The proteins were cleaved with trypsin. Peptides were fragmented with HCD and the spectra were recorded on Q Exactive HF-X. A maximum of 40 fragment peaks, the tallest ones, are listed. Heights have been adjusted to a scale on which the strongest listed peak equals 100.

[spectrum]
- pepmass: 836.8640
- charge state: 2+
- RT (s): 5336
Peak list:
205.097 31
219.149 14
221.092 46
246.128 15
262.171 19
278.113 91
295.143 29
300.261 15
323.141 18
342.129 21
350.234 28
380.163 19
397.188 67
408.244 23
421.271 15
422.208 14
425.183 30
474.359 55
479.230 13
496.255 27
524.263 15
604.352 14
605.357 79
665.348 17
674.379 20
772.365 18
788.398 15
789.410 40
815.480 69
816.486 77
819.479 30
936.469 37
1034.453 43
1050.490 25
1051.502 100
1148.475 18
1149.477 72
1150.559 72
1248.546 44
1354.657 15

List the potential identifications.
GYGFVDFDS(ph)PSAAQK(+4)
Probability correct: 0.99

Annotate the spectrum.
205.097 is int(GF); 221.092 is b2; 262.171 is y2-NH3; 278.113 is b3; 350.234 is y3; 397.188 is a4; 421.271 is y4; 425.183 is b4; 605.357 is y6; 674.379 is y7-H3PO4; 789.410 is y8-H3PO4; 936.469 is y9-H3PO4; 1034.453 is y9; 1051.502 is y10-H3PO4; 1149.477 is y10; 1150.559 is y11-H3PO4; 1248.546 is y11; 1354.657 is y13-H3PO4

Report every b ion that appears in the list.
b2, b3 and b4.

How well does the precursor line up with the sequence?
From the calculated m/z, 836.8633, an error of +0.9 ppm follows.

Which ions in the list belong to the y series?
y3, y4, y6, y9, y10 and y11.